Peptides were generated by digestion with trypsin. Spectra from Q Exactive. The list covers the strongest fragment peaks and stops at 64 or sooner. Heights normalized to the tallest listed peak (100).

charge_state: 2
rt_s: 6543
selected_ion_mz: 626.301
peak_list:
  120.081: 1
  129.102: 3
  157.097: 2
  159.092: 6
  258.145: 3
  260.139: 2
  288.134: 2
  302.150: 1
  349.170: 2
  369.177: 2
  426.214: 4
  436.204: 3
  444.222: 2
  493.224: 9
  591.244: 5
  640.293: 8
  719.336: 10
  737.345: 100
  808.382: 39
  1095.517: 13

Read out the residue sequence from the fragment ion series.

With m/z 626.301 and charge 2+, the precursor has a neutral mass of 1250.587 Da.

For the y series, read from the C-terminus and start from water plus a proton (19.018):
y 349.170: +330.152 = an unassigned stretch
y 436.204: +87.034 = S
y 493.224: +57.020 = G
y 640.293: +147.069 = F
y 737.345: +97.052 = P
y 808.382: +71.037 = A
y 1095.517: +287.135 = a gap consistent with M + R, or T + W
Step from the final y ion to the whole peptide (MH+): 156.08 = a gap consistent with G + V

For the b series, read from the N-terminus and start from a proton (1.007):
b 157.097: +156.090 = a gap consistent with R, or G + V
b 258.145: +101.048 = T
b 444.222: +186.077 = W

Together the steps give <gap 156.090>TWAPFGS<gap 330.152>, with each open stretch written as its mass.

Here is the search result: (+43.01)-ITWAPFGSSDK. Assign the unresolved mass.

- (+43.01)-I: calculated 156.090, observed 156.090
- SDK: calculated 330.154, observed 330.152
Whole peptide: calculated 1250.593 Da, measured 1250.587.

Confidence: fairly high
Peak annotations:
120.081: imm F
129.102: a1+
157.097: b1+
159.092: imm W
258.145: b2+
260.139: internal TW-CO
288.134: internal TW
302.150: internal PFG
349.170: y3+
369.177: y7++
426.214: b3-H2O+
436.204: y4+
444.222: b3+
493.224: y5+
591.244: internal PFGSSD
640.293: y6+
719.336: y7-H2O+
737.345: y7+
808.382: y8+
1095.517: y10+